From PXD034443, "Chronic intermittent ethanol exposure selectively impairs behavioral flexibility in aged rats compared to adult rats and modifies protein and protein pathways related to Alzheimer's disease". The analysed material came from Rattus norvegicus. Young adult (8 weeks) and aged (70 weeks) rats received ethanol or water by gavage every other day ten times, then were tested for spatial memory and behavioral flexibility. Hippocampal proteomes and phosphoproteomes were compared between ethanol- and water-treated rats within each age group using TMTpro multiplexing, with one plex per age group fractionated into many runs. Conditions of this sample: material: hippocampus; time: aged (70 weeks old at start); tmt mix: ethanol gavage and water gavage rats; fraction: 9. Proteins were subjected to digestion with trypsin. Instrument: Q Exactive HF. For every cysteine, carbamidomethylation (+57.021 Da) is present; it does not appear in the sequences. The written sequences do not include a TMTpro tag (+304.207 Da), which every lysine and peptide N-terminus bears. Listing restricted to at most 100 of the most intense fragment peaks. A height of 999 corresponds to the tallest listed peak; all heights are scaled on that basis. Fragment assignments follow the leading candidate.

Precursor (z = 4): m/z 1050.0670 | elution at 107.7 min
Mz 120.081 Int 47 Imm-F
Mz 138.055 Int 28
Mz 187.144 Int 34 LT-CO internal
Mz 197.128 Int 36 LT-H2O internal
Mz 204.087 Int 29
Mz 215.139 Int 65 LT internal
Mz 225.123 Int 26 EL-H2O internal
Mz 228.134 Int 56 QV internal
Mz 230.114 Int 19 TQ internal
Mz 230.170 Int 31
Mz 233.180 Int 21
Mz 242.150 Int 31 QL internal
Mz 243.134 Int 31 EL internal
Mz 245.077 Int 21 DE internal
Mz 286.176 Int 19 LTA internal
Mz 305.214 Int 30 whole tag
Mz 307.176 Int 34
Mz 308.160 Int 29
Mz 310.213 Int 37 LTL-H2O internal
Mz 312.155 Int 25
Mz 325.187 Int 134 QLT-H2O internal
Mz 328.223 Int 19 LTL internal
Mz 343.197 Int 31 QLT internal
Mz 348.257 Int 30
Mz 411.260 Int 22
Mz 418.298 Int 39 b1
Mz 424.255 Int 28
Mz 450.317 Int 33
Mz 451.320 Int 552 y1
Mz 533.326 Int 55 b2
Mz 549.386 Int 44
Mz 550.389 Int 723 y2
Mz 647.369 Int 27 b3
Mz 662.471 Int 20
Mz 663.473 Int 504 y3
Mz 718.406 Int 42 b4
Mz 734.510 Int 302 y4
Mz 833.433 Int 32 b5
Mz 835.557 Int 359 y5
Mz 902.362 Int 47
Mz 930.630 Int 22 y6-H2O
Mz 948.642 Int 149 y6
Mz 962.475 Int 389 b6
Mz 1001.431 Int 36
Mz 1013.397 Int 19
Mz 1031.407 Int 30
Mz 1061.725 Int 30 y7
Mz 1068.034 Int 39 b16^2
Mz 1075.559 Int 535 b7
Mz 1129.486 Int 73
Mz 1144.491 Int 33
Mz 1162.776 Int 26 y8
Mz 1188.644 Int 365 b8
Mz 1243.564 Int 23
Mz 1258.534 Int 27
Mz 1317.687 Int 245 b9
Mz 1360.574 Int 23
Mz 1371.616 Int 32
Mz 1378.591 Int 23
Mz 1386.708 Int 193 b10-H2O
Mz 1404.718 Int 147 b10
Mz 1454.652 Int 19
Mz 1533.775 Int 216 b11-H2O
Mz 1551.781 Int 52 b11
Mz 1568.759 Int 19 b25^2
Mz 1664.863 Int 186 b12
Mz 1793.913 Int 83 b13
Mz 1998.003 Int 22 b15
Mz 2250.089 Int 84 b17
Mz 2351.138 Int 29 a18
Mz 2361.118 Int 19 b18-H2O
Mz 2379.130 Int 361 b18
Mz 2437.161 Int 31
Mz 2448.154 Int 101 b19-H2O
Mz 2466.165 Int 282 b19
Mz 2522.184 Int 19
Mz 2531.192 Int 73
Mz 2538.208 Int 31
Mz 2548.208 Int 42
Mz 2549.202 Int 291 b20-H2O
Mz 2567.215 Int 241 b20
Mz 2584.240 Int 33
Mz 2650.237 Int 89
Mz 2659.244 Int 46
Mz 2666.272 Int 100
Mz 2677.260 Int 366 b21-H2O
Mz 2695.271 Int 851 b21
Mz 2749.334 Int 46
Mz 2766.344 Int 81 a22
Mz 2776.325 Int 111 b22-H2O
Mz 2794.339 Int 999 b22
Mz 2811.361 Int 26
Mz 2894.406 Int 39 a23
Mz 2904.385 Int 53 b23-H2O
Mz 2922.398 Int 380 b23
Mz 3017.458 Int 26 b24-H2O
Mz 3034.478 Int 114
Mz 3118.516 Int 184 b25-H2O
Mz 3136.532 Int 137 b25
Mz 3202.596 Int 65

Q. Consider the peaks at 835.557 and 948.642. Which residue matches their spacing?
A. The match is leucine or isoleucine (L/I): gap 113.085, residue mass 113.084.

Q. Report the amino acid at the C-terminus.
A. Lysine, written K.

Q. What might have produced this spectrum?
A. IDNADELLESFLEGFHDESTQVQLTLLTAIVK
Confidence: 99%

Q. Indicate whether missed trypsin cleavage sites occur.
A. No site was missed.

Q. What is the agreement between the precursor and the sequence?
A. The expected m/z is 1050.0670, making the error 0.0 ppm.

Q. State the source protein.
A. AP-2 complex subunit beta (Ap2b1, P62944), residues 459 to 490.